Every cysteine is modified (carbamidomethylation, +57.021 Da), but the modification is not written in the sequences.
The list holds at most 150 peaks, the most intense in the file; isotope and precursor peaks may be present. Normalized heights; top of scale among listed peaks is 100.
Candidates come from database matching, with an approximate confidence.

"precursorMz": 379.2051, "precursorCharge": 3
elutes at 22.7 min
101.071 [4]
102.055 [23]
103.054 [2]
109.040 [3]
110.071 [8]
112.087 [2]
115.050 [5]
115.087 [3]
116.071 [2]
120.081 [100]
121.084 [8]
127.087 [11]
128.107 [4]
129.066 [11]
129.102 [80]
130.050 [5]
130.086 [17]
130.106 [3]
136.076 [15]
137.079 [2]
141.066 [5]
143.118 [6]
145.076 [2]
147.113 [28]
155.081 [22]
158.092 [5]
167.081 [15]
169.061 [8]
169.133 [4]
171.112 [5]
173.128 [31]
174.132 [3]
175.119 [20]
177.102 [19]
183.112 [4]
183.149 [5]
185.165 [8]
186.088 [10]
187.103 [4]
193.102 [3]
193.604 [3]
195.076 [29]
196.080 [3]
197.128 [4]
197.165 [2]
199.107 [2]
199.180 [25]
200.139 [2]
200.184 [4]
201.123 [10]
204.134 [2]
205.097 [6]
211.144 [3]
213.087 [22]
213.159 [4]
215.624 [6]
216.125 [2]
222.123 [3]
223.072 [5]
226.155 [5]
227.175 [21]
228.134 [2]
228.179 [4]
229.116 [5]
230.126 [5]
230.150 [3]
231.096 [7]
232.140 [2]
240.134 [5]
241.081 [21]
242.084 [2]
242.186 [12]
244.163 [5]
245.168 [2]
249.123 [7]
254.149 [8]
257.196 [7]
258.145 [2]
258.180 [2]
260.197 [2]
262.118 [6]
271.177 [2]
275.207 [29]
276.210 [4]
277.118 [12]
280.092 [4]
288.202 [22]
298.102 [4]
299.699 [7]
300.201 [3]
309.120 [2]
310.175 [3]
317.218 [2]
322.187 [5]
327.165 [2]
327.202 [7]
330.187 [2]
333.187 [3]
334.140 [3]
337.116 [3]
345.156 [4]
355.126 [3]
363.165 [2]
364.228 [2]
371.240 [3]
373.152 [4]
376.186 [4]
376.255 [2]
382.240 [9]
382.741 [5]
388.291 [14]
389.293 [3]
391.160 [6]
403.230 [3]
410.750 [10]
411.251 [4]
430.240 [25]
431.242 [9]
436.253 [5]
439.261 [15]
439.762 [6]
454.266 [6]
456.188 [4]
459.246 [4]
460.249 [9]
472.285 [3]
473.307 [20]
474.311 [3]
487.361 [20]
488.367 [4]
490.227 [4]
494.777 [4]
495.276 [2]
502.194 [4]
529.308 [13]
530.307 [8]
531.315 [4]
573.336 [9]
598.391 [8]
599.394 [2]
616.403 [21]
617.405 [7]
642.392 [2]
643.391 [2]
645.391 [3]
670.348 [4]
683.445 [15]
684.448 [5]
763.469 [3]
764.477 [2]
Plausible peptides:
* EEGGFEVIKK	0.99
Formula: C51H82N12O17
Calculated mass: 1134.5921 Da
Precursor error: +1.2 ppm
Cleavages seen: 8 of 9
Order not shown by the fragments: none
Interpreted peaks: 120.081 (Imm-F) | 129.102 (y1-H2O) | 275.207 (y2) | 147.113 (y1) | 102.055 (a1) | 616.403 (y5) | 241.081 (b2-H2O) | 487.361 (y4) | 130.086 (y1-NH3) | 439.261 (y8++) | 388.291 (y3) | 410.750 (y7++) | 382.240 (y6++) | 121.084 (Imm-F iso1) | 598.391 (y5-H2O) | 617.405 (y5 iso1) | 231.096 (a2) | 257.196 (y2-H2O) | 299.699 (y5-H2O++) | 262.118 (internal GGF) | 439.762 (y8++ iso1) | 391.160 (internal EGGF) | 382.741 (y6++ iso1) | 494.777 (y9-H2O++) | 411.251 (y7++ iso1) | 276.210 (y2 iso1) | 488.367 (y4 iso1) | 502.194 (b5-H2O) | 298.102 (b3-H2O) | 376.186 (internal FEV) | 300.201 (y5-H2O++ iso1) | 389.293 (y3 iso1) | 130.106 (y1-H2O iso1) | 355.126 (b4-H2O) | 763.469 (y6) | 334.140 (internal GFE) | 764.477 (y6 iso1) | 495.276 (y9-H2O++ iso1) | 599.394 (y5-H2O iso1) | 258.180 (y2-NH3) | 242.084 (b2-H2O iso1)

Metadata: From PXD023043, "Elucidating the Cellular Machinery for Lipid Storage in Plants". The analysed material came from Nicotiana benthamiana. Conditions of this sample: material: leaf GFP affinity capture eluate; extract: GFP-Trap pull-down, in-gel trypsin digest. Proteolysis: trypsin. Mass spectrometer used: Q Exactive.